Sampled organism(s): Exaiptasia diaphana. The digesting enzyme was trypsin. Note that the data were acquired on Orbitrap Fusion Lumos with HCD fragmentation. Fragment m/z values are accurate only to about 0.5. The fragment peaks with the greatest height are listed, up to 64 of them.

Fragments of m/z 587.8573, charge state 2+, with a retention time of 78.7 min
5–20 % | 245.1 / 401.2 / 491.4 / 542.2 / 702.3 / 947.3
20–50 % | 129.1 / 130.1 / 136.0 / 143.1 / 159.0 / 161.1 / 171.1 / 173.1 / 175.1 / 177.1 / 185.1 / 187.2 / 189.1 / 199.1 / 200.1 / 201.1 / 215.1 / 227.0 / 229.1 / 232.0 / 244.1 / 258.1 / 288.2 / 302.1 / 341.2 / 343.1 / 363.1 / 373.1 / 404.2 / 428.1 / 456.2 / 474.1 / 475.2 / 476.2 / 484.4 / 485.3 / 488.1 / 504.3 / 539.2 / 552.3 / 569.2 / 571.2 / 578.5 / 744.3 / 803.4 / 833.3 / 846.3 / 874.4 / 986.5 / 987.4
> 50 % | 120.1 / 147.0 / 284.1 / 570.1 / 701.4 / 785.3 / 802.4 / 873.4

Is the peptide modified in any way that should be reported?
No reportable modification.

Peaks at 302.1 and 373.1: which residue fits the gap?
Between the peaks lies a gap of 71.0, matching alanine (A), for which the residue mass is 71.0.

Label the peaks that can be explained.
147.0 = y1, 404.2 = y4, 475.2 = y5, 701.4 = y7, 802.4 = y8, 873.4 = y9, 986.5 = y10, 189.1 = b2, 302.1 = b3, 373.1 = b4, 474.1 = b5, 129.1 = y1-H2O, 229.1 = y2-NH3, 171.1 = b2-H2O, 284.1 = b3-H2O, 456.2 = b5-H2O, 569.2 = b6-H2O, 161.1 = a2, 476.2 = y5 isotope, 702.3 = y7 isotope, 803.4 = y8 isotope, 874.4 = y9 isotope, 987.4 = y10 isotope

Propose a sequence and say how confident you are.
TSLATLLASAVK
Conf.: almost certain
Next best: none in contention

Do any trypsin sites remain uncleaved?
Missed cleavages: none.

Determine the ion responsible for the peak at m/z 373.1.
The ion b4 accounts for m/z 373.1: the first 4 residues (TSLA), charge 1+.

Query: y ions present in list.
y1, y4, y5, y7, y8, y9 and y10.

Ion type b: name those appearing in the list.
b2, b3, b4 and b5.